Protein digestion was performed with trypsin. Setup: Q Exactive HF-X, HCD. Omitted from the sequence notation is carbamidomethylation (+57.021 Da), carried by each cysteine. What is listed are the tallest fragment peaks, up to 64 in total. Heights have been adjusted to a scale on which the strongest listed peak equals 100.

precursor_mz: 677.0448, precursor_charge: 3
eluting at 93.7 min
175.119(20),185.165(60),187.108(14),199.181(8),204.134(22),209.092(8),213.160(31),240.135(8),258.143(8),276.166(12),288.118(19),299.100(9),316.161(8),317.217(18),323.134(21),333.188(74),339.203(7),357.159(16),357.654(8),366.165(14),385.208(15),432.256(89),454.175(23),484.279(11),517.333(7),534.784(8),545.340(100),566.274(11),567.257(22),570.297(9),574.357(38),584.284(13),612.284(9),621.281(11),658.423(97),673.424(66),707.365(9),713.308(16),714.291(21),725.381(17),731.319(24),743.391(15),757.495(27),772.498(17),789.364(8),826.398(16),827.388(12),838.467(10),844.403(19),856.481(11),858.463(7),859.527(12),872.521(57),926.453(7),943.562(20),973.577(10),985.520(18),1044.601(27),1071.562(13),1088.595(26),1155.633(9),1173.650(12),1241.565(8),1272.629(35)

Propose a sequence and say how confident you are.
LVGDVGTTLETADVLLVGTR (0.99)

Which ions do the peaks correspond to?
175.119: y1 +R
276.166: y2 +T
333.188: y3 +G
432.256: y4 +V
545.340: y5 +L
658.423: y6 +L
757.495: y7 +V
872.521: y8 +D
943.562: y9 +A
1044.601: y10 +T
1173.650: y11 +E
213.160: b2 +LV
385.208: b4 +GD
484.279: b5 +V
743.391: b8 +GTT
856.481: b9 +L
985.520: b10 +E
1272.629: b13 +TAD
316.161: y3-NH3
1155.633: y11-H2O
725.381: b8-H2O
838.467: b9-H2O
185.165: a2
240.135: internal VGT-H2O
258.143: internal VGT
288.118: internal TAD
Likely interfering peptide: QPGGMLM[Oxidation]LVDNSVVGSIIGK [z=3] - y2 204.134, y3 317.217, y5 517.333, y6 574.357, b6 584.284, y7 673.424, b7 731.319, y8 772.498, b8 844.403, y9 859.527, y11 1088.595